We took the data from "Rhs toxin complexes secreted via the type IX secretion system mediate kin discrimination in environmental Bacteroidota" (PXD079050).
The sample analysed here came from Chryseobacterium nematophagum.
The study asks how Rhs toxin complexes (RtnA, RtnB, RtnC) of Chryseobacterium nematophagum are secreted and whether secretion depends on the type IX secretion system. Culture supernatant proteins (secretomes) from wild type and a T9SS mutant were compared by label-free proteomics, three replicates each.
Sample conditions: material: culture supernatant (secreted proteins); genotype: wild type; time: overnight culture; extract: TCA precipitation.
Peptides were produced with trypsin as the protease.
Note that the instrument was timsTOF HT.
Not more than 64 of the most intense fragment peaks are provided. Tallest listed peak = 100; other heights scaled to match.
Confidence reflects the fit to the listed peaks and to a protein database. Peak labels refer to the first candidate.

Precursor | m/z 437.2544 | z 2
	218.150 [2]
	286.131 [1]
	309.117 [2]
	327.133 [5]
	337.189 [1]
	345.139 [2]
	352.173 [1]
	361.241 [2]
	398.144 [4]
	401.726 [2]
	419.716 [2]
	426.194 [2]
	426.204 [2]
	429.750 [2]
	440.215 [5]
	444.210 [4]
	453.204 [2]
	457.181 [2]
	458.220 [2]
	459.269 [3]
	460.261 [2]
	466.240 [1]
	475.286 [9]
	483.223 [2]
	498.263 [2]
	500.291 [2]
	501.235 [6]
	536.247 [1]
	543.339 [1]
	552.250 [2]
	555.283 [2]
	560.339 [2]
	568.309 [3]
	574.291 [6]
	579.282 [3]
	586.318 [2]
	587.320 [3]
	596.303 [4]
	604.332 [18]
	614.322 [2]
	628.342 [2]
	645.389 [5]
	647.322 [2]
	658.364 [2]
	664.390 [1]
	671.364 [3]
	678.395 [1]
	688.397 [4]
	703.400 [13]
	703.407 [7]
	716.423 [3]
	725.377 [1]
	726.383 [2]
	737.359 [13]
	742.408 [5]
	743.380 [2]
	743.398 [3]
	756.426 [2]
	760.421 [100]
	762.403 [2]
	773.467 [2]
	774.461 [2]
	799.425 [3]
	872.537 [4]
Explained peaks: 327.133 (internal-ENT-H2O); 345.139 (internal-ENT); 361.241 (y3); 444.210 (internal-VENT); 475.286 (y4); 586.318 (y5-H2O); 596.303 (b6-H2O); 604.332 (y5); 614.322 (b6); 703.400 (y6); 742.408 (y7-H2O); 743.398 (y7-NH3); 760.421 (y7)
Possible peptides:
1) LGVENTIK, probability 0.99
Elemental formula: C38H68N10O13
Calculated mass: 872.4967 Da
Mass error: -2.8 ppm
From protein: NifU family protein (D1631_07335, A0A3M7TFJ0)
Neutral mass: 872.494 Da